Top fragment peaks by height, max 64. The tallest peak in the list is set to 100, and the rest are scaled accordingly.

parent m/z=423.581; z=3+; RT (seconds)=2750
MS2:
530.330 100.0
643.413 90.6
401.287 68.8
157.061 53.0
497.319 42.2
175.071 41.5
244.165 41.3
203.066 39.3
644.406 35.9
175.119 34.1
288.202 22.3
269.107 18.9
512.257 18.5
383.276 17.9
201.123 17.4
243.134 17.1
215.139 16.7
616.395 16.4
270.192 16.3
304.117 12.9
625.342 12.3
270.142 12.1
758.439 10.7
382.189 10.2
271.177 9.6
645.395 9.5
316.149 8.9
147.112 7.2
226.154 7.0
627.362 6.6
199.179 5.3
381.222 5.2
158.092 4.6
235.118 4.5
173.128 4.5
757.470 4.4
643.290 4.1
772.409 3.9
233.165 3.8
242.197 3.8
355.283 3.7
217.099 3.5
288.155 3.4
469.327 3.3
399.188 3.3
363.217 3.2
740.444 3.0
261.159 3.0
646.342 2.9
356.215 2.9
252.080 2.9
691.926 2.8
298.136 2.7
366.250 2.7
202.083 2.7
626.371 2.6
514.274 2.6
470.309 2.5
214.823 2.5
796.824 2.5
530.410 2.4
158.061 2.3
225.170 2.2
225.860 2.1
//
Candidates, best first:
- RILNFLMHPK (confident, 99%)
PTMs: none | Formula: C59H97N17O12S | Calculated mass: 1267.7223 Da | Bond coverage: 8 of 9 | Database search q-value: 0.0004 | Protein's organism: Bos taurus | Precursor neutral mass: 1267.721 Da | Order taken from the database: R1-I2
Peak annotations:
m/z 147.112: y1
m/z 244.165: y2
m/z 381.222: y3
m/z 512.257: y4
m/z 625.342: y5
m/z 772.409: y6
m/z 270.192: b2
m/z 383.276: b3
m/z 497.319: b4
m/z 757.470: b6
m/z 226.154: y2-H2O
m/z 366.250: b3-NH3
m/z 626.371: b5-H2O
m/z 627.362: b5-NH3
m/z 740.444: b6-NH3
m/z 242.197: a2
m/z 355.283: a3
m/z 382.189: int LMH

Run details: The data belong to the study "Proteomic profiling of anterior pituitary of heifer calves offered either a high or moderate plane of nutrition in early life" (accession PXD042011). Organism of origin: Bos taurus. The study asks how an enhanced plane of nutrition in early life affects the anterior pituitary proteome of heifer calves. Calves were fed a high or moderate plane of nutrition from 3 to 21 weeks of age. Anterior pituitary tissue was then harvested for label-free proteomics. The sample: material: anterior pituitary; time: 21 weeks of age. Enzyme: trypsin. Instrument: Q Exactive HF; fragmentation: HCD.